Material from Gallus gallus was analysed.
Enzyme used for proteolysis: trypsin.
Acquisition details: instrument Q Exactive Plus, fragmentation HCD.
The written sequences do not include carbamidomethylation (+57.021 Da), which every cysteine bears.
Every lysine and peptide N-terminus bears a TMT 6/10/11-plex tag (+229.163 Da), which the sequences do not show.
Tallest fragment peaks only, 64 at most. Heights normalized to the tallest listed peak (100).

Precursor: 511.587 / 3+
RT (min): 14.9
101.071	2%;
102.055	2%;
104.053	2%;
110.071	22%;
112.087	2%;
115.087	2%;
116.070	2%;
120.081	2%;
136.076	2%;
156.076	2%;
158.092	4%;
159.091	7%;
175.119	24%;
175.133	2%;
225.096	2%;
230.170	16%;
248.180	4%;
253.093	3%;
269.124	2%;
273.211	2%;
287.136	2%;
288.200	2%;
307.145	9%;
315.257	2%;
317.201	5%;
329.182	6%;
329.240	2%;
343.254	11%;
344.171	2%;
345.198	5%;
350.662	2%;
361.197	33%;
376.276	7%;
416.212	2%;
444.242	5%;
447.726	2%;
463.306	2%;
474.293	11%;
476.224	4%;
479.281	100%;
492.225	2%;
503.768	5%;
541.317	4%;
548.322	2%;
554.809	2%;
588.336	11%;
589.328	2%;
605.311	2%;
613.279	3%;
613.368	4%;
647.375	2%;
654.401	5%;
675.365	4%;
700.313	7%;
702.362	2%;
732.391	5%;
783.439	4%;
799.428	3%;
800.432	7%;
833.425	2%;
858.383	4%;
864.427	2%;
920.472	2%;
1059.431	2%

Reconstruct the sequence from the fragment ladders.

Neutral precursor mass: 1531.739 Da, from m/z 511.587 at charge 3+.

For the y series, read from the C-terminus and start from water plus a proton (19.018):
y1 175.119: +156.101 = R
y2 361.197: +186.078 = W
y3 476.224: +115.027 = D
y4 613.279: +137.055 = H
y5 700.313: +87.034 = S
y7 858.383: +158.070 = a gap that may be A + S, or G + T (this step gives no order)
The last y ion falls 674.36 short of MH+, which corresponds to a stretch that the mass alone does not identify

The b-ion series, read from the N-terminus, with a start of 1.007 (one proton):
b1 343.254: +342.247 = L/I with the terminal +229.16
b2 474.293: +131.039 = M
b3 588.336: +114.043 = N
b4 675.365: +87.029 = S
b5 732.391: +57.026 = G
b7 920.472: +188.081 = a gap that may be G + M, or S + T (this step gives no order)

Joining the ladders at b 732.391 and y 700.313: 101.05 = T

The matching sequence is LMNSGTSHDWR, which has a calculated mass of 1531.740 Da. The steps do not tell L from I, so the letters chosen there are not shown by the ladders.

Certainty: 0.99
Peak identities: 104.053 [immonium M]; 110.071 [immonium H]; 112.087 [immonium R-NH3]; 158.092 [y1-NH3]; 159.091 [immonium W]; 175.119 [y1]; 225.096 [int SH]; 230.170 [intact tag]; 253.093 [int HD]; 307.145 [y4++]; 315.257 [a1]; 343.254 [b1]; 344.171 [y2-NH3]; 350.662 [y5++]; 361.197 [y2]; 474.293 [b2]; 476.224 [y3]; 588.336 [b3]; 613.279 [y4]; 647.375 [a4]; 675.365 [b4]; 700.313 [y5]; 732.391 [b5]; 858.383 [y7]; 920.472 [b7]